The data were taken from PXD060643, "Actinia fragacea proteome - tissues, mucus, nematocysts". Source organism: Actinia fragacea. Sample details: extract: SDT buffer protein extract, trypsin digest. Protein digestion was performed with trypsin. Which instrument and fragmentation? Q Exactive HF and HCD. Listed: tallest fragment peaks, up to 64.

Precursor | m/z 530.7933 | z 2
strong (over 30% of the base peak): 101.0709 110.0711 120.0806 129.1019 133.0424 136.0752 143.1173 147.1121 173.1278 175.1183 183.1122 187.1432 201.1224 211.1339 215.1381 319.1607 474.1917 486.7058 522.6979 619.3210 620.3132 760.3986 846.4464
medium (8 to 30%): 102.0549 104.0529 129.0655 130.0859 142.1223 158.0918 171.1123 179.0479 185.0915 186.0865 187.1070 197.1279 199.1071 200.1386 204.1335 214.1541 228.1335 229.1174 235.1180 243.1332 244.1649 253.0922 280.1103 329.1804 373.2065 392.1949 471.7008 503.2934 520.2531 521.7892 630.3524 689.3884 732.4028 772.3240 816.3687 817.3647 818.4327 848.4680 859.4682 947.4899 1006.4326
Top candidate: ITNLVQNMK, near certain
Mass error: -2.5 ppm
Explained intensity: 29%
Backbone bonds with an ion: 7 of 8
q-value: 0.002
From protein: Glypican-6-like (LOC116286808, A0A6P8H9T8)
Observed mass: 1059.572 Da
Order not shown by the fragments: N7-M8
Fragment assignments:
101.0709	immonium Q
104.0529	immonium M
129.1019	y1-H2O
130.0859	y1-NH3
147.1121	y1
187.1432	a2
197.1279	b2-H2O
215.1381	b2
329.1804	b3
392.1949	y3
520.2531	y4
521.7892	precursor-H2O++
619.3210	y5
732.4028	y6
846.4464	y7
947.4899	y8